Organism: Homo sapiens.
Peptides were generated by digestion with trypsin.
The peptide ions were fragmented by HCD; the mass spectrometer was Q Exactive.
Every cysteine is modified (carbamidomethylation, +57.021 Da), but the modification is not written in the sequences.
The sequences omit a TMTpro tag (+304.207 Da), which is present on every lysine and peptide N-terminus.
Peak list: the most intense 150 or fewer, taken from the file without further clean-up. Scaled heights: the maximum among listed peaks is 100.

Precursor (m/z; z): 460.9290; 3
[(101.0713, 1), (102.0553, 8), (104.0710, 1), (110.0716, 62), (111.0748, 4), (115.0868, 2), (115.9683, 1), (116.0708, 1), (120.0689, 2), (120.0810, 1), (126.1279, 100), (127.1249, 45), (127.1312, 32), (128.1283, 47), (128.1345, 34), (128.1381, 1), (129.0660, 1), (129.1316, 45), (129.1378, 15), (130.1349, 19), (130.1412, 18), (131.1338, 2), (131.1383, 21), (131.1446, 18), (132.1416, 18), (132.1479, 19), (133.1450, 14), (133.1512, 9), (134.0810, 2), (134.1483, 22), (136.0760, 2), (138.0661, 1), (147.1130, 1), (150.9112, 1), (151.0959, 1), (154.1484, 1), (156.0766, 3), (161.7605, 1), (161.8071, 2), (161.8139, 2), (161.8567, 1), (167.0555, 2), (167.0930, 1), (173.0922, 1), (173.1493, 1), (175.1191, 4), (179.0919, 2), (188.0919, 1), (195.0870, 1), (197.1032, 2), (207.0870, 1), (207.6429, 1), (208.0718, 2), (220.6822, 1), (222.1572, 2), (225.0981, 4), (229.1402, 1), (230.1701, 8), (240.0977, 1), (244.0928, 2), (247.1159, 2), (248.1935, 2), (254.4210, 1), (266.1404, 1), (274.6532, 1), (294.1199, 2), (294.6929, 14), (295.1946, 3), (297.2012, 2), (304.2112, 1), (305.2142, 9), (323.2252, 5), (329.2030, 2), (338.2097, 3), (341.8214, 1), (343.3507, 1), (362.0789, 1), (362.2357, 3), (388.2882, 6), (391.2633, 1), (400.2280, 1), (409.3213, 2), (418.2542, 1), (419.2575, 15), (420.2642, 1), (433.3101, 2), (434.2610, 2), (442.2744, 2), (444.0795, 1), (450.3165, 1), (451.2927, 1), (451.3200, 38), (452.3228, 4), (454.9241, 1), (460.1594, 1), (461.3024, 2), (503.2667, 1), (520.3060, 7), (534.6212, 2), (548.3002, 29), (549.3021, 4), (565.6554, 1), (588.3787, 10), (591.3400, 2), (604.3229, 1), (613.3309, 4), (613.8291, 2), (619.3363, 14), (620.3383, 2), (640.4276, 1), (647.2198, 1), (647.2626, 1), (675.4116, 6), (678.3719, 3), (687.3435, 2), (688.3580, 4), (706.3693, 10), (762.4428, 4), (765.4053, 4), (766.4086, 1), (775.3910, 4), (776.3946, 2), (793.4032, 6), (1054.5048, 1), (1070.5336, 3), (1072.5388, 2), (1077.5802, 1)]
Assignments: reporter at 126.1279; H immonium at 110.0716; reporter at 128.1283; reporter at 129.1316; reporter at 127.1249; y1 at 451.3200; reporter at 128.1345; reporter at 127.1312; b2 at 548.3002; reporter at 134.1483; reporter at 131.1383; reporter at 132.1479; reporter at 130.1349; reporter at 130.1412; reporter at 131.1446; reporter at 132.1416; b1 at 419.2575; reporter at 129.1378; y2++ at 294.6929; reporter at 133.1450; b3 at 619.3363; b4 at 706.3693; y2 at 588.3787; reporter at 133.1512; intact tag at 305.2142; E immonium at 102.0553; a2 at 520.3060; b5 at 793.4032; y3 at 675.4116; H immonium M+1 at 111.0748; b5-H2O at 775.3910; a5 at 765.4053; b4-H2O at 688.3580; y1 M+1 at 452.3228; y4 at 762.4428; int. SH at 225.0981; b2 M+1 at 549.3021; a4 at 678.3719; y2++ M+1 at 295.1946; y3++ at 338.2097; b3 M+1 at 620.3383; int. SH-CO at 197.1032; b5-H2O M+1 at 776.3946; a3 at 591.3400; y3-H2O++ at 329.2030; reporter at 131.1338; y1-H2O at 433.3101; a1 at 391.2633; a5 M+1 at 766.4086; int. SH-H2O at 207.0870; b1 M+1 at 420.2642; p-H2O+++ at 454.9241; reporter at 128.1381
Candidate peptides:
#1 NEASSHK, 99%
Mods: only the fixed ones
Monoisotopic mass: 1379.7654 Da
Error: -0.2 ppm
Cleavages seen: 6 of 6
Protein: Tubulin beta-3 chain (TUBB3, Q13509)
Organism: Homo sapiens
Precursor neutral mass: 1379.765 Da
Specificity: one end was not made by the enzyme
Order not fixed by the main ion series: none